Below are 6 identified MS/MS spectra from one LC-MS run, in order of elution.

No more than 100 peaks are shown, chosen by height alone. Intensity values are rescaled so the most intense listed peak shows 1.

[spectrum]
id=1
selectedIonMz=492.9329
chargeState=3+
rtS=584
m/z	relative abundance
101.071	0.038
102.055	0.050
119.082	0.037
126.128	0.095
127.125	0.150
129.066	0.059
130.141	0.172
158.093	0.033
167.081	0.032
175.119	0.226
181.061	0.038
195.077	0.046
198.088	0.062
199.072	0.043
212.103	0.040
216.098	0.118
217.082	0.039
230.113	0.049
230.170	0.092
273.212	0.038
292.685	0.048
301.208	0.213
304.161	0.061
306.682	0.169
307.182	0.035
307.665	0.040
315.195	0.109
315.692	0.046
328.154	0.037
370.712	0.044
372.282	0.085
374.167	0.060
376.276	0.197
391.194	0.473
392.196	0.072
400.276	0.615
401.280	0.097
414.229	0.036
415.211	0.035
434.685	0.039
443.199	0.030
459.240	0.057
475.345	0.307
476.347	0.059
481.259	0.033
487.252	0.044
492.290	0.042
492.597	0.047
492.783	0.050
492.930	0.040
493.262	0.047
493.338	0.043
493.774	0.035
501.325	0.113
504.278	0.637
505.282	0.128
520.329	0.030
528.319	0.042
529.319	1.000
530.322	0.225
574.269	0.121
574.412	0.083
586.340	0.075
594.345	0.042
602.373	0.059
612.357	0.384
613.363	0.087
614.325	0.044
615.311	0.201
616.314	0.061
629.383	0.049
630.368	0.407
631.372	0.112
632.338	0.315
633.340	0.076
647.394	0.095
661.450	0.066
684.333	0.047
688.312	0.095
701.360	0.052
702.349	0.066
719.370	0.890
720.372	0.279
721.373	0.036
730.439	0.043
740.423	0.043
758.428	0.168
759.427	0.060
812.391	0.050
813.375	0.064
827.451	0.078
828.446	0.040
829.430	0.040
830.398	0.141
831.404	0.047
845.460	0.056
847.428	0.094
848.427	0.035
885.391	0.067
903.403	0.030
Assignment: [TMT6plex]-AVETQSQLSER
Estimated confidence: 99%
Alternatives: none
PTMs: a TMT 6/10/11-plex tag on the N-terminus
Chemical formula: C58[13C]4H106N17[15N]O23
Monoisotopic mass: 1475.7783 Da
Mass error: -1.0 ppm
Share of listed intensity explained: 75%
Marked peaks: y1 at 175.119; y2 at 304.161; y3 at 391.194; y4 at 504.278; y5 at 632.338; y6 at 719.370; y7 at 847.428; b1 at 301.208; b2 at 400.276; b3 at 529.319; b4 at 630.368; b5 at 758.428; b6 at 845.460; y1-NH3 at 158.093; y3-NH3 at 374.167; y5-H2O at 614.325; y5-NH3 at 615.311; y5-H2O++ at 307.665; y6-H2O at 701.360; y6-NH3 at 702.349; y7-NH3 at 830.398; y7-H2O++ at 415.211; b4-H2O at 612.357; b6-H2O at 827.451; a1 at 273.212; a2 at 372.282; a3 at 501.325; a4 at 602.373; QS-H2O internal at 198.088; SE-H2O internal at 199.072; TQ-H2O internal at 212.103; QS internal at 216.098; SE internal at 217.082; TQ internal at 230.113; imm Q at 101.071; imm E at 102.055; intact tag at 230.170; reporter ion at 126.128; reporter ion at 127.125; reporter ion at 130.141; y3 isotope at 392.196; b2 isotope at 401.280; y4 isotope at 505.282; b3 isotope at 530.322; b4-H2O isotope at 613.363; y5-NH3 isotope at 616.314; b4 isotope at 631.372; y5 isotope at 633.340; y6 isotope at 720.372; y6 2nd isotope at 721.373; b5 isotope at 759.427; y7-NH3 isotope at 831.404; y7 isotope at 848.427

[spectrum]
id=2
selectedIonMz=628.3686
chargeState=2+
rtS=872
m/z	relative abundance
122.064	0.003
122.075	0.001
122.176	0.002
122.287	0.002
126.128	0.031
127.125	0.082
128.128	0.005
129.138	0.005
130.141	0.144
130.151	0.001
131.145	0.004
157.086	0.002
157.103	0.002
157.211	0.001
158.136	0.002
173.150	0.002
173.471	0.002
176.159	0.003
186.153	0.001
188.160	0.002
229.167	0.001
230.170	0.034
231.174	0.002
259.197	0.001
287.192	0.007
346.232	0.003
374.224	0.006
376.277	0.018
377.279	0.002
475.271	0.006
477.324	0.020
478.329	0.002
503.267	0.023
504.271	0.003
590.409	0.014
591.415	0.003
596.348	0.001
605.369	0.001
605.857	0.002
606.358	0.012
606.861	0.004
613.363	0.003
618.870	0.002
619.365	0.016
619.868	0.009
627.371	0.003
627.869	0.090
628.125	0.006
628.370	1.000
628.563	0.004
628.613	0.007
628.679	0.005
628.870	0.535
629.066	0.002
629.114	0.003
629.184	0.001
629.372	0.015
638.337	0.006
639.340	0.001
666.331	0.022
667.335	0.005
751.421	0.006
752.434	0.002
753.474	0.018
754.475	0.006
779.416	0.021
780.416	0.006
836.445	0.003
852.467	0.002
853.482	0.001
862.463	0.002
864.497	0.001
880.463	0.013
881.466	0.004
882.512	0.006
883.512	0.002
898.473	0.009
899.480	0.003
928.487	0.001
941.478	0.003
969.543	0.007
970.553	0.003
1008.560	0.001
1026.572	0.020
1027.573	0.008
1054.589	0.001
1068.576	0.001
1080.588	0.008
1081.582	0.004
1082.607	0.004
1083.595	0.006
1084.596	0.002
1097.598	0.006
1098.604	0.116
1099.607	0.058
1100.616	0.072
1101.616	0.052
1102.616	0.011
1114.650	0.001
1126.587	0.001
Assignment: [TMT6plex]-GSEYLTK[TMT6plex]
Estimated confidence: 99%
Alternatives: none
PTMs: a TMT 6/10/11-plex tag on the N-terminus and a TMT 6/10/11-plex tag on K7
Chemical formula: C51[13C]8H96N10[15N]2O17
Monoisotopic mass: 1254.7225 Da
Mass error: +0.1 ppm
Share of listed intensity explained: 58%
Marked peaks: y1 at 376.277; y2 at 477.324; y3 at 590.409; y4 at 753.474; y5 at 882.512; y6 at 969.543; b1 at 287.192; b2 at 374.224; b3 at 503.267; b4 at 666.331; b5 at 779.416; b6 at 880.463; y5-H2O at 864.497; a1 at 259.197; a2 at 346.232; a3 at 475.271; a4 at 638.337; a5 at 751.421; a6 at 852.467; precursor-H2O++ at 619.365; precursor++ at 628.370; intact tag at 230.170; reporter ion at 126.128; reporter ion at 127.125; reporter ion at 128.128; reporter ion at 129.138; reporter ion at 130.141; reporter ion at 131.145; intact tag isotope at 231.174; y1 isotope at 377.279; y2 isotope at 478.329; b3 isotope at 504.271; y3 isotope at 591.415; precursor-H2O++ isotope at 619.868; a4 isotope at 639.340; b4 isotope at 667.335; y4 isotope at 754.475; b5 isotope at 780.416; b6 isotope at 881.466; y5 isotope at 883.512; y6 isotope at 970.553

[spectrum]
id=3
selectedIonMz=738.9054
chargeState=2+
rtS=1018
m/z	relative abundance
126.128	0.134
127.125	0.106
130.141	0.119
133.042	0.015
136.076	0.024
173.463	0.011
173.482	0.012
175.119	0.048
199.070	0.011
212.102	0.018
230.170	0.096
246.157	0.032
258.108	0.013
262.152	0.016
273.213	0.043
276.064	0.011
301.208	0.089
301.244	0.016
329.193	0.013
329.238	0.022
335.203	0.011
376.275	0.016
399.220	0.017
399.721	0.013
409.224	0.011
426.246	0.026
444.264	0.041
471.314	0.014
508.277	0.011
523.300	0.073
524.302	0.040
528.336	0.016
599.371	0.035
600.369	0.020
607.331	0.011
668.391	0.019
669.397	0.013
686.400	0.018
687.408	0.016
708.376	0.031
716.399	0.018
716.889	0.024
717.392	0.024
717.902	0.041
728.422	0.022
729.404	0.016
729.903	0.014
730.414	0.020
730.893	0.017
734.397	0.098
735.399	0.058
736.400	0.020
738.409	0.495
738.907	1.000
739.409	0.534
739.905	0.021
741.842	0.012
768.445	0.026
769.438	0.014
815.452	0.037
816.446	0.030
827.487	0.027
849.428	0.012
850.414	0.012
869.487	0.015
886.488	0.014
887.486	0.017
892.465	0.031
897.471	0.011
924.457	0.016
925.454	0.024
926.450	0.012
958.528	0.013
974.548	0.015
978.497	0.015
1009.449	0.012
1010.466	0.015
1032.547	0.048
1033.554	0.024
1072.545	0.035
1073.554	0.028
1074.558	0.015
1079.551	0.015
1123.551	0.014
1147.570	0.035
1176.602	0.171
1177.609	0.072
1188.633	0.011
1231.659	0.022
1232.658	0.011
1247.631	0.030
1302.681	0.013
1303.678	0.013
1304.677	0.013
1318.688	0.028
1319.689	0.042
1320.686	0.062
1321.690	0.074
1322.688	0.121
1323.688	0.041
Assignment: [TMT6plex]-APTGTAVFQEAR
Estimated confidence: 99%
Alternatives: none
PTMs: a TMT 6/10/11-plex tag on the N-terminus
Chemical formula: C62[13C]4H106N17[15N]O20
Monoisotopic mass: 1475.7935 Da
Mass error: +1.8 ppm
Share of listed intensity explained: 52%
Marked peaks: y1 at 175.119; y2 at 246.157; y9 at 978.497; y10 at 1079.551; y11 at 1176.602; b1 at 301.208; b6 at 728.422; b7 at 827.487; b8 at 974.548; b10 at 1231.659; b11 at 1302.681; a1 at 273.213; a3 at 471.314; precursor++ at 738.907; intact tag at 230.170; reporter ion at 126.128; reporter ion at 127.125; reporter ion at 130.141; precursor++ isotope at 739.409; precursor++ 2nd isotope at 739.905; y11 isotope at 1177.609; b10 isotope at 1232.658; b11 isotope at 1303.678; b11 2nd isotope at 1304.677

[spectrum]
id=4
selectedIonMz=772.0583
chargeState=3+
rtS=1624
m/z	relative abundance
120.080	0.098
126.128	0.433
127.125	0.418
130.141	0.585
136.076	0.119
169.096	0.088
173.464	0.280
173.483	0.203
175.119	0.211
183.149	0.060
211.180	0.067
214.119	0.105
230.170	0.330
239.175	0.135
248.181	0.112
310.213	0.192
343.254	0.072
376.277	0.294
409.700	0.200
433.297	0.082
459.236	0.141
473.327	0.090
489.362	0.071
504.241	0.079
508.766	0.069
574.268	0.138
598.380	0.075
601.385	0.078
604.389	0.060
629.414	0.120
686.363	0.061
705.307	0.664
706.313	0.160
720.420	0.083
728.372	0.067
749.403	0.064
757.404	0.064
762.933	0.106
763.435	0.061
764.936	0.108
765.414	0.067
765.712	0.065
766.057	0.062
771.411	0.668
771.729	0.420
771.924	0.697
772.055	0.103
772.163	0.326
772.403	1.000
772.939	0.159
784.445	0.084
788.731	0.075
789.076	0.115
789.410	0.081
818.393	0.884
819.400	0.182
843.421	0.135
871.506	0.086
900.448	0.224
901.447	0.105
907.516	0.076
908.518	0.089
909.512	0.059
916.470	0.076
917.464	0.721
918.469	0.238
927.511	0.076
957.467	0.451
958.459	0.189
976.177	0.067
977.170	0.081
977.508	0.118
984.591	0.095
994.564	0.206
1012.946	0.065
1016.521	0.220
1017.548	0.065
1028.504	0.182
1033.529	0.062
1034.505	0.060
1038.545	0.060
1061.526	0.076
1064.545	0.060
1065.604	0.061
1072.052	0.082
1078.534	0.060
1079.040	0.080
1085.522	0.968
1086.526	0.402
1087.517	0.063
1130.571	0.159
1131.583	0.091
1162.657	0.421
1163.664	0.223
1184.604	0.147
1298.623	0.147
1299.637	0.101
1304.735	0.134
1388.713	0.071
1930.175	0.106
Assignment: [TMT6plex]-DDNMIVVNVGAGGPELEAER
Estimated confidence: 99%
Alternatives: none
PTMs: a TMT 6/10/11-plex tag on the N-terminus
Chemical formula: C94[13C]4H161N26[15N]O35S
Monoisotopic mass: 2313.1474 Da
Mass error: +2.5 ppm
Share of listed intensity explained: 46%
Marked peaks: y1 at 175.119; y4 at 504.241; y7 at 843.421; y8 at 900.448; y9 at 957.467; y10 at 1028.504; y11 at 1085.522; y12 at 1184.604; y13 at 1298.623; b3 at 574.268; b4 at 705.307; b5 at 818.393; b6 at 917.464; b7 at 1016.521; b8 at 1130.571; precursor-H2O+++ at 766.057; precursor+++ at 772.055; VN internal at 214.119; intact tag at 230.170; reporter ion at 126.128; reporter ion at 127.125; reporter ion at 130.141; b4 isotope at 706.313; b5 isotope at 819.400; y8 isotope at 901.447; b6 isotope at 918.469; y11 isotope at 1086.526; b8 isotope at 1131.583; y13 isotope at 1299.637

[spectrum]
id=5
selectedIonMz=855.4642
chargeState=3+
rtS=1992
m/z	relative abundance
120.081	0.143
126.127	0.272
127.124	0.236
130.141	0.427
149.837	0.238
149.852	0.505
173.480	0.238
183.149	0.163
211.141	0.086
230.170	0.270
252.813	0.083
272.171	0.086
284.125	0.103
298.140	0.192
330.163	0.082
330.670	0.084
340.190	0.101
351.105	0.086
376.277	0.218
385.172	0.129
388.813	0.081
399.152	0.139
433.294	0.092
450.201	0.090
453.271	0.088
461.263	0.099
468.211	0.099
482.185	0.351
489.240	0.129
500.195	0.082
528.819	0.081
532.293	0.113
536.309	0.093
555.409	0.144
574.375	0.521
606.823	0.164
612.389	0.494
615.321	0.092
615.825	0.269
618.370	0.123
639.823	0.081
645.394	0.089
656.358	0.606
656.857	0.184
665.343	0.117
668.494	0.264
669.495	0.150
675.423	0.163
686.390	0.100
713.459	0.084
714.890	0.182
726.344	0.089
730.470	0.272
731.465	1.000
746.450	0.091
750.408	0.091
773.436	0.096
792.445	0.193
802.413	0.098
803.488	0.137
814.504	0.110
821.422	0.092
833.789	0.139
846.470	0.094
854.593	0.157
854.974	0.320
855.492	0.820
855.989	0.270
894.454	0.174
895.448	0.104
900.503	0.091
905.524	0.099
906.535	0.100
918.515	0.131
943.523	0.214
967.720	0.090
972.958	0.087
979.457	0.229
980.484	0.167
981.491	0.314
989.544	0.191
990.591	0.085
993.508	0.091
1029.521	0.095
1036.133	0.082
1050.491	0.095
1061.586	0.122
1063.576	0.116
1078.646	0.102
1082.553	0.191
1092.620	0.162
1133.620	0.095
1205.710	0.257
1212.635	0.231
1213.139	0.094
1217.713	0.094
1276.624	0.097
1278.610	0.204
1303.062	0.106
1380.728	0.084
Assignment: [TMT6plex]-MYDLAASPAEILAADGATPTK[TMT6plex]
Estimated confidence: 99%
Alternatives: none
PTMs: a TMT 6/10/11-plex tag on the N-terminus and a TMT 6/10/11-plex tag on K21
Chemical formula: C108[13C]8H188N24[15N]2O36S
Monoisotopic mass: 2563.3609 Da
Mass error: +3.8 ppm
Share of listed intensity explained: 21%
Marked peaks: y1 at 376.277; y3 at 574.375; y4 at 675.423; y5 at 746.450; y6 at 803.488; y7 at 918.515; y8 at 989.544; y14++ at 792.445; b6 at 894.454; b7 at 981.491; b10 at 1278.610; y7-H2O at 900.503; intact tag at 230.170; reporter ion at 126.127; reporter ion at 127.124; reporter ion at 130.141

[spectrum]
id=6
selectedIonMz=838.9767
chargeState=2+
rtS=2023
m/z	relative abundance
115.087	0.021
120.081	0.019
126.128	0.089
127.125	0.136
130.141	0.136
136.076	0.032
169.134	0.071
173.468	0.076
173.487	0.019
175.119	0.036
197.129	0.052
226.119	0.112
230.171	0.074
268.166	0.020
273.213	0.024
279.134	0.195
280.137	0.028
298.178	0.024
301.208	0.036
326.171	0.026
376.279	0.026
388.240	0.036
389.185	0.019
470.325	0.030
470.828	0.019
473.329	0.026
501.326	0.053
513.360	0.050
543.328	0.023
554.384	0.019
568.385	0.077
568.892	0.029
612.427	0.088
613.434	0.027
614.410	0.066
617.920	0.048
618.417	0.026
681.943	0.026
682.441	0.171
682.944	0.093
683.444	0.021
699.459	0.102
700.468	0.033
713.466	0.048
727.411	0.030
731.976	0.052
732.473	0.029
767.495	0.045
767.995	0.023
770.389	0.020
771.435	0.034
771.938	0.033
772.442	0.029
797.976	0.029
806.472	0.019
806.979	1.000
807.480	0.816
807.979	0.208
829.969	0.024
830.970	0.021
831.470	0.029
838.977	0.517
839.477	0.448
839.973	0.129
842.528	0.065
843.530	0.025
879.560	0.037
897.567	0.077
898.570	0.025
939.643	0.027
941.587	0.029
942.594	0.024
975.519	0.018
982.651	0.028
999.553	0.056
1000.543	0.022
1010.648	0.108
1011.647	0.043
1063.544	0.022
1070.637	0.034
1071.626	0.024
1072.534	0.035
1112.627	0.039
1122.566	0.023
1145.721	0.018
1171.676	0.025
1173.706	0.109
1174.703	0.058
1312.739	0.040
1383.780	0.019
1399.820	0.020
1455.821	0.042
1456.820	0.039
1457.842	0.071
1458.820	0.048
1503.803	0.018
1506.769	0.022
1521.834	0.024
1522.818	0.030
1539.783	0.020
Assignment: [TMT6plex]-ASLIVEVETLM[Oxidation]AR
Estimated confidence: 90%
Alternatives: none
PTMs: a TMT 6/10/11-plex tag on the N-terminus and oxidation on M11
Chemical formula: C70[13C]4H130N17[15N]O23S
Monoisotopic mass: 1675.9381 Da
Mass error: +0.4 ppm
Share of listed intensity explained: 59%
Marked peaks: y1 at 175.119; y9 at 1063.544; b1 at 301.208; b2 at 388.240; b3 at 501.326; b4 at 614.410; b5 at 713.466; b6 at 842.528; b7 at 941.587; b8 at 1070.637; b9 at 1171.676; y5-CH4SO at 543.328; y7-CH4SO at 771.435; y9-CH4SO at 999.553; y10-CH4SO at 1112.627; a1 at 273.213; a3 at 473.329; precursor-CH4SO++ at 806.979; precursor-H2O++ at 829.969; precursor++ at 838.977; intact tag at 230.171; reporter ion at 126.128; reporter ion at 127.125; reporter ion at 130.141; y7-CH4SO isotope at 772.442; precursor-CH4SO++ isotope at 807.480; precursor-CH4SO++ 2nd isotope at 807.979; precursor++ isotope at 839.477; precursor++ 2nd isotope at 839.973; b6 isotope at 843.530; b7 isotope at 942.594

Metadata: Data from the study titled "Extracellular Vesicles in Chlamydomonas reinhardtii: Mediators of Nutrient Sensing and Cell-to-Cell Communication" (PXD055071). Sampled organism(s): Chlamydomonas reinhardtii. Recorded for this sample: material: extracellular vesicles from culture medium. The peptides come from proteins digested with trypsin. The fragmentation method was HCD, and the measurements were made on Orbitrap Fusion.